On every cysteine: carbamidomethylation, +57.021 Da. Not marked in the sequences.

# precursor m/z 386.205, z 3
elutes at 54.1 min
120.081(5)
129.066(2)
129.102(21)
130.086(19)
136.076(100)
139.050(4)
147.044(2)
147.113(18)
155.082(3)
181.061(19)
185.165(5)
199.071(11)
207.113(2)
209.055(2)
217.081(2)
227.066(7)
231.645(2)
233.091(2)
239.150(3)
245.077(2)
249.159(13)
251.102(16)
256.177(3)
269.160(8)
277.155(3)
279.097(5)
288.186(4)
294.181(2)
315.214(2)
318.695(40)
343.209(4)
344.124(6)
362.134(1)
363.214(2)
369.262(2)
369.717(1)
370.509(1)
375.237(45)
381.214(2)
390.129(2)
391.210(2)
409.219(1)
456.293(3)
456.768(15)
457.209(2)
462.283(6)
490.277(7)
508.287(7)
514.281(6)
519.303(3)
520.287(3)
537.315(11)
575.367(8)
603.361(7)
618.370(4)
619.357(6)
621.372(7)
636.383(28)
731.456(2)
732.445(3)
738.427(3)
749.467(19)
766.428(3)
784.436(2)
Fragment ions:
120.081  imm. F
129.102  y1-H2O+
130.086  y1-NH3+
136.076  imm. Y
147.113  y1+
217.081  a2+
227.066  b2-H2O+
245.077  b2+
251.102  internal DY-CO
256.177  internal VR
269.160  y4++
277.155  y2-NH3+
279.097  internal DY
294.181  y2+
318.695  y5++
343.209  internal VRS
369.262  internal LVR
375.237  y6++
381.214  y3+
390.129  b3-H2O+
391.210  internal RSF
456.293  internal LVRS
456.768  y7++
490.277  internal VRSF
514.281  y8++
519.303  y4-H2O+
520.287  y4-NH3+
537.315  y4+
618.370  y5-H2O+
619.357  y5-NH3+
636.383  y5+
731.456  y6-H2O+
732.445  y6-NH3+
749.467  y6+
Sequence: EDYLVRSFK
Reliability: 0.99
Elemental formula: C53H81N13O16 | Intensity explained: 76% | Cleavages seen: 8 of 8 | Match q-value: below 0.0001 | Observed mass: 1155.593 Da | Order taken from the database: none

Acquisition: Organism(s): Trichoplusia ni. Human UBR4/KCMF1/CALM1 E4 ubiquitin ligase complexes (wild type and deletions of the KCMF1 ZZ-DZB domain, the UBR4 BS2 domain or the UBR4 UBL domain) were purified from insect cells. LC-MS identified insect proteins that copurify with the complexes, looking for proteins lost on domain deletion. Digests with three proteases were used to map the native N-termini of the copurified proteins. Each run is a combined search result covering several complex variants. Conditions of this sample: strain: High Five cells; material: purified recombinant human UBR4/KCMF1/CALM1 complex with copurified insect proteins; extract: HisTrap affinity and size-exclusion purification. Protein digestion was performed with trypsin. Spectra were recorded on Orbitrap Exploris 480 using HCD fragmentation.